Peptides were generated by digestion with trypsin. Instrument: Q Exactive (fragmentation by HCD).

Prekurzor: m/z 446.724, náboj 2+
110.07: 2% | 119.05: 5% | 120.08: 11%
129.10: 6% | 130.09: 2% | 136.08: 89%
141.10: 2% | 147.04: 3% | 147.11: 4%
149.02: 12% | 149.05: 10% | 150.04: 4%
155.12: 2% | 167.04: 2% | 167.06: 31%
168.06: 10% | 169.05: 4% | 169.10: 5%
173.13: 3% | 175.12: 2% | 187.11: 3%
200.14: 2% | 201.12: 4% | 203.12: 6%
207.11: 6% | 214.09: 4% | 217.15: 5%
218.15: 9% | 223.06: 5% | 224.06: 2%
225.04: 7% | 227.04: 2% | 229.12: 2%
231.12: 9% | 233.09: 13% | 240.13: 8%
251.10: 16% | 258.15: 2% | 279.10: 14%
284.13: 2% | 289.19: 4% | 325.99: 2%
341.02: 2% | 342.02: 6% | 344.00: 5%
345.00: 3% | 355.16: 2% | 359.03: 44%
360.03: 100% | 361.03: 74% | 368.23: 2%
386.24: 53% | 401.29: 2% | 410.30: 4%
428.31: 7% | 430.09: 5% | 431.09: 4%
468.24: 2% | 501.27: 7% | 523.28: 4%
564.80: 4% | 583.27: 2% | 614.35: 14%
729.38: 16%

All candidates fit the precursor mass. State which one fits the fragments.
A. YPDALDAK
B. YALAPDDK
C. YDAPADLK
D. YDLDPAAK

Option D.

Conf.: near certain
Interpreted peaks:
129.10 → y1-H2O
130.09 → y1-NH3
136.08 → imm Y
147.11 → y1
200.14 → y2-H2O
201.12 → y2-NH3
218.15 → y2
240.13 → int(PAA)
251.10 → a2
279.10 → b2
284.13 → int(DPA)
289.19 → y3
355.16 → int(DPAA)
368.23 → y4-H2O
386.24 → y4
501.27 → y5
614.35 → y6
729.38 → y7